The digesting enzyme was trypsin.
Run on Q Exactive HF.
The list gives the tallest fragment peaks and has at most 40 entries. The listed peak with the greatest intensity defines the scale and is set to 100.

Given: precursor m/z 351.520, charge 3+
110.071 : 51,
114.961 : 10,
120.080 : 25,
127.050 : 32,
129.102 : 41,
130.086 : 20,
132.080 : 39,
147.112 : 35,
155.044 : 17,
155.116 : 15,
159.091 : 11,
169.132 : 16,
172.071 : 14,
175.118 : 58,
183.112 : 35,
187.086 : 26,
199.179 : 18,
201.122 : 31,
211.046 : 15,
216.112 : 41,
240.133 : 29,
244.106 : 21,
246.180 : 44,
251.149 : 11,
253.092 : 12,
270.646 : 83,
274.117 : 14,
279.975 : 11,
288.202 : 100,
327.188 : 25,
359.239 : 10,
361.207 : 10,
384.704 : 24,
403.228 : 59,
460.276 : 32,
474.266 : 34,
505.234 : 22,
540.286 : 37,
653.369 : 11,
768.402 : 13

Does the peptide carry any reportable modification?
No.

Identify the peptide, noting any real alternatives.
GNIDLHDLR (0.99)

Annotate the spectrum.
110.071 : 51 imm(H),
114.961 : 10 ?,
120.080 : 25 ?,
127.050 : 32 ?,
129.102 : 41 ?,
130.086 : 20 ?,
132.080 : 39 ?,
147.112 : 35 ?,
155.044 : 17 b2-NH3,
155.116 : 15 ?,
159.091 : 11 ?,
169.132 : 16 ?,
172.071 : 14 b2,
175.118 : 58 y1,
183.112 : 35 ?,
187.086 : 26 ?,
199.179 : 18 ?,
201.122 : 31 ?,
211.046 : 15 ?,
216.112 : 41 ?,
240.133 : 29 ?,
244.106 : 21 ?,
246.180 : 44 ?,
251.149 : 11 int LH,
253.092 : 12 int HD,
270.646 : 83 y4²⁺,
274.117 : 14 ?,
279.975 : 11 ?,
288.202 : 100 y2,
327.188 : 25 y5²⁺,
359.239 : 10 ?,
361.207 : 10 ?,
384.704 : 24 y6²⁺,
403.228 : 59 y3,
460.276 : 32 ?,
474.266 : 34 ?,
505.234 : 22 ?,
540.286 : 37 y4,
653.369 : 11 y5,
768.402 : 13 y6

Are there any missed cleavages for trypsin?
Missed cleavages: none.

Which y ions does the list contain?
y1, y2, y3, y4, y5 and y6.